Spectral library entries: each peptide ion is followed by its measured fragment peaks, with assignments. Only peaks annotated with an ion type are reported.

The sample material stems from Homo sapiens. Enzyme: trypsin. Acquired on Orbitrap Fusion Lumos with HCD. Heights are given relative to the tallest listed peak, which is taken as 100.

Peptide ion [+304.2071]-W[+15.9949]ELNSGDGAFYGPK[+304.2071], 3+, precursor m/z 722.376
<peaks>
120.081 ... 31% "immonium F"
136.076 ... 28% "immonium Y"
274.690 ... 40% "y2 2+"
303.200 ... 7% "y3 2+"
305.214 ... 23% "intact tag"
317.109 ... 6% "int(SGDG)"
451.319 ... 55% "y1"
507.288 ... 6% "b1"
548.372 ... 77% "y2"
605.393 ... 100% "y3"
636.330 ... 19% "b2"
731.403 ... 12% "b3-H2O"
749.414 ... 22% "b3"
768.456 ... 43% "y4"
845.445 ... 14% "b4-H2O"
863.458 ... 14% "b4"
915.523 ... 12% "y5"
1122.535 ... 9% "b7"
1161.544 ... 5% "b8-H2O"
1179.556 ... 13% "b8"
1222.598 ... 7% "a9"
1232.582 ... 11% "b9-H2O"
1250.592 ... 39% "b9"
1397.657 ... 15% "b10"
</peaks>
Probability: 90%